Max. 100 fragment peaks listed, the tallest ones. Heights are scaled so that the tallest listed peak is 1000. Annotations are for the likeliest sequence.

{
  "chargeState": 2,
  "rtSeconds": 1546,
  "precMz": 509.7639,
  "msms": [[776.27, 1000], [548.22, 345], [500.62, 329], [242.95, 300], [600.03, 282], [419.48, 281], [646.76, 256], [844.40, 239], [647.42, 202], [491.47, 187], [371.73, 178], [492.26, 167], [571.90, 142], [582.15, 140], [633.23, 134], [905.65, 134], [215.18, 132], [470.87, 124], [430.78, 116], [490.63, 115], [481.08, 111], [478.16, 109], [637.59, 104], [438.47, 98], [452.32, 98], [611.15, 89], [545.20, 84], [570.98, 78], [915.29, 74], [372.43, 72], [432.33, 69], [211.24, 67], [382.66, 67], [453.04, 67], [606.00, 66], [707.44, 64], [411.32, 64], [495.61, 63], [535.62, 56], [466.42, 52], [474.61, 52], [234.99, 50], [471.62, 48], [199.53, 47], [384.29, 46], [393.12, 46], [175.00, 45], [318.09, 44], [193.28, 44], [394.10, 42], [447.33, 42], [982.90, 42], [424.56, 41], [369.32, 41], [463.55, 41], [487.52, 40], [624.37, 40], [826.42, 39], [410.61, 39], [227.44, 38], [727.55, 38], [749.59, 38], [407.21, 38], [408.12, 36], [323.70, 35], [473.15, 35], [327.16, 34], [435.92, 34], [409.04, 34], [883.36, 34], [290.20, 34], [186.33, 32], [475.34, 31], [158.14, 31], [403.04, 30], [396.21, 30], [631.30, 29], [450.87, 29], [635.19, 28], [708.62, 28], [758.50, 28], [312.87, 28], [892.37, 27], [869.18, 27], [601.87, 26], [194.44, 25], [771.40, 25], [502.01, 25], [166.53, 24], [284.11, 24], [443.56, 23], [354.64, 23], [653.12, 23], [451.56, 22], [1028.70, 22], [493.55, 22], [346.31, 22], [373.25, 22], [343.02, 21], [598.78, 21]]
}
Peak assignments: y6 at 776.27; y4 at 548.22; parent-H2O²⁺ at 500.62; b2 at 242.95; b5 at 600.03; b7 at 844.40; y5 at 647.42; b5-H2O at 582.15; a2 at 215.18; y1 at 175.00
Sequence: IEEVEPFR (99%)
Mods: none; Chemical formula: C46H71N11O15; Backbone bonds with an ion: 5 of 7; Precursor neutral mass: 1017.513 Da; Order not fixed by the main ion series: I1-E2, P6-F7

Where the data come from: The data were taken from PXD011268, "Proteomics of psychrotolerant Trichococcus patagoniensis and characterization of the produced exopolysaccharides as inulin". The sample comes from Trichococcus patagoniensis. The protease used was trypsin. Mass spectrometer: LTQ Orbitrap. Fragmentation method: CID. Fragment tolerance: 0.5 m/z.